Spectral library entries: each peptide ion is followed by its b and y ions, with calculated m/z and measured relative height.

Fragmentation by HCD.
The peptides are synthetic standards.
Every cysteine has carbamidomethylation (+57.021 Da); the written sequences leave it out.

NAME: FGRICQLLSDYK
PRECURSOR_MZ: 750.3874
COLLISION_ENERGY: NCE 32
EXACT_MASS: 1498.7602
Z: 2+
#m/z	Intensität	Zuordnung
147.113	30.1	y1
310.176	79.4	y2
361.198	6.8	b3
381.689	8.2	b6 2+
425.203	9.6	y3
438.231	8.2	b7 2+
474.282	2.7	b4
494.773	2.7	b8 2+
512.235	21.9	y4
595.803	2.7	b10 2+
625.319	8.2	y5
634.313	4.1	b5
738.403	2.7	y6
762.372	13.7	b6
875.456	21.9	b7
988.540	20.5	b8
1026.492	2.7	y8
1075.572	9.6	b9
1139.577	1.4	y9
1190.599	100.0	b10
1353.662	9.6	b11

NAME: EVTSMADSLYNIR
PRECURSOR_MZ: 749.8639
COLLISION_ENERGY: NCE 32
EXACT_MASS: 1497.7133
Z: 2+
#m/z	Intensität	Zuordnung
175.119	14.0	y1
229.118	26.0	b2
288.203	6.0	y2
330.166	6.0	b3
402.246	11.0	y3
417.198	6.0	b4
565.309	21.0	y4
635.808	1.0	y11 2+
678.393	11.0	y5
765.425	53.0	y6
880.452	55.0	y7
951.489	100.0	y8
1082.530	35.0	y9
1169.562	29.0	y10
1270.610	24.0	y11

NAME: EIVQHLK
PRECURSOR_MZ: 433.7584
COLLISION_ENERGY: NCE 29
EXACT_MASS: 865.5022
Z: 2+
#m/z	Intensität	Zuordnung
147.113	30.2	y1
243.134	19.0	b2
260.197	23.8	y2
312.695	33.3	y5 2+
369.237	6.3	y6 2+
397.256	63.5	y3
525.314	38.1	y4
624.383	100.0	y5
720.404	4.8	b6
737.467	3.2	y6

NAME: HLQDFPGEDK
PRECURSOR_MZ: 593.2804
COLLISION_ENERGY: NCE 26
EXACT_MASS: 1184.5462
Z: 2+
#m/z	Intensität	Zuordnung
147.113	15.0	y1
251.150	100.0	b2
262.140	34.0	y2
379.209	8.0	b3
391.182	3.0	y3
448.204	5.0	y4
494.236	35.0	b4
524.751	4.0	y9 2+
545.257	42.0	y5
641.304	29.0	b5
692.325	41.0	y6
795.378	4.0	b7
807.352	21.0	y7
924.421	24.0	b8
935.411	72.0	y8
1039.448	15.0	b9
1048.495	42.0	y9

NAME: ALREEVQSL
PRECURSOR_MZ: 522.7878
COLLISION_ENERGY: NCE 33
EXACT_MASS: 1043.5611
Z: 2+
#m/z	Intensität	Zuordnung
132.102	44.0	y1
185.128	2.0	b2
219.134	77.0	y2
300.161	6.0	b5 2+
341.230	6.0	b3
347.193	3.0	y3
349.695	5.0	b6 2+
413.725	4.0	b7 2+
457.241	5.0	b8 2+
470.272	5.0	b4
599.315	98.0	b5
698.383	100.0	b6
826.442	94.0	b7
860.447	4.0	y7
913.474	18.0	b8

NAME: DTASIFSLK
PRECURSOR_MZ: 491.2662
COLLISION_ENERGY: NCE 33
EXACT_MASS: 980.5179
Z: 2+
#m/z	Intensität	Zuordnung
147.113	27.0	y1
217.082	51.0	b2
260.197	25.0	y2
288.119	4.0	b3
304.194	1.0	y5 2+
347.229	50.0	y3
375.151	5.0	b4
383.229	2.0	y7 2+
494.297	70.0	y4
607.381	31.0	y5
694.413	91.0	y6
765.451	100.0	y7

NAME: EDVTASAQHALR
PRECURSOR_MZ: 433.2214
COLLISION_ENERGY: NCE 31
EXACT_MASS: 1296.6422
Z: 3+
#m/z	Intensität	Zuordnung
175.119	27.0	y1
245.077	35.0	b2
248.653	21.0	y4 2+
288.203	17.0	y2
312.682	9.0	y5 2+
344.145	2.0	b3
348.201	23.0	y6 2+
359.240	47.0	y3
391.717	100.0	y7 2+
427.236	70.0	y8 2+
477.759	54.0	y9 2+
496.299	89.0	y4
527.294	4.0	y10 2+
624.358	47.0	y5
695.395	35.0	y6
782.427	72.0	y7
853.464	20.0	y8
954.512	9.0	y9